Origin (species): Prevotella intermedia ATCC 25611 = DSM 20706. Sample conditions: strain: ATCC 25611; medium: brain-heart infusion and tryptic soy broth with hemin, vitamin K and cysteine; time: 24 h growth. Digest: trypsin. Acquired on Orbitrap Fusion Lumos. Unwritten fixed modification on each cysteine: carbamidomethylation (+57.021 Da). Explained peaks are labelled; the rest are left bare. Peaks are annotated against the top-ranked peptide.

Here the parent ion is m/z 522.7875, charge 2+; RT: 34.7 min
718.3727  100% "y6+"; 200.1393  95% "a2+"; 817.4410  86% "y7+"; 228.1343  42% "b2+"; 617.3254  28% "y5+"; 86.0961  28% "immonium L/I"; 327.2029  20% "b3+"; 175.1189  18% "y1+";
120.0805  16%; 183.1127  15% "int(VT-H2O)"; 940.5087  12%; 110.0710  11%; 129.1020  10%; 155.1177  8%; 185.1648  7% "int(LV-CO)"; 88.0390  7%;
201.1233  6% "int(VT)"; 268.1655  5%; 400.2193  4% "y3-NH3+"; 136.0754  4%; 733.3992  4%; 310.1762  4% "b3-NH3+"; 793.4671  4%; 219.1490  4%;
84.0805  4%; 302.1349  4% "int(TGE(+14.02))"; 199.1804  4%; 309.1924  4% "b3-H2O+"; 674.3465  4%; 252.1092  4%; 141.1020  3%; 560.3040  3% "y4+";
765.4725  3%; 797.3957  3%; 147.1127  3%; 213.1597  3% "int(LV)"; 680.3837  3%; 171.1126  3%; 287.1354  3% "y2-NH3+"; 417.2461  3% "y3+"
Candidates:
#1 NLVTGE(+14.02)LER [good, 90%]
Modified residues: methylation on E6 | Molecular formula: C44H77N13O16 | Matched intensity: 80% | Cleavages seen: 6 of 8 | Precursor neutral mass: 1043.560 Da | Order not fixed by the main ion series: N1-L2, L7-E8